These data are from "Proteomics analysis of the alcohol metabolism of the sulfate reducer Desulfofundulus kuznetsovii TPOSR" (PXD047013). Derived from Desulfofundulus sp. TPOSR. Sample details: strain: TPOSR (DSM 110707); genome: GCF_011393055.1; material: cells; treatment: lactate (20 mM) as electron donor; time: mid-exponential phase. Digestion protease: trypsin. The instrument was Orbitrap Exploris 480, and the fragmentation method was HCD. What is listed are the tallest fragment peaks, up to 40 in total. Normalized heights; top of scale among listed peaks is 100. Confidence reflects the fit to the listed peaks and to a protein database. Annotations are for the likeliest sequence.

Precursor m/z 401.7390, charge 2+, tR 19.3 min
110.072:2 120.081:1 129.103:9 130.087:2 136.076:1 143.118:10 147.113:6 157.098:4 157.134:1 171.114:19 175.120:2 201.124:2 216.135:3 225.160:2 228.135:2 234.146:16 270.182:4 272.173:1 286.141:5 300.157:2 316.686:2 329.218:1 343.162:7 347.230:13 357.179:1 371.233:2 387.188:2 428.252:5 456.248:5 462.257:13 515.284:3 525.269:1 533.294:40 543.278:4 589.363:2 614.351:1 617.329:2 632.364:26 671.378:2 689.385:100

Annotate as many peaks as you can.
147.11 = y1, 234.15 = y2, 347.23 = y3, 462.26 = y4, 533.29 = y5, 632.36 = y6, 316.69 = y6²⁺, 689.39 = y7, 171.11 = b2, 270.18 = b3, 456.25 = b5, 129.10 = y1-H2O, 130.09 = y1-NH3, 216.14 = y2-H2O, 329.22 = y3-H2O, 515.28 = y5-H2O, 614.35 = y6-H2O, 671.38 = y7-H2O, 143.12 = a2, 428.25 = a5, 157.10 = GV internal, 201.12 = LS internal, 228.14 = GVA internal, 286.14 = VAD internal, 300.16 = ADL internal, 343.16 = GVAD internal, 387.19 = ADLS internal

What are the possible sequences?
1) LGVADLSK	99%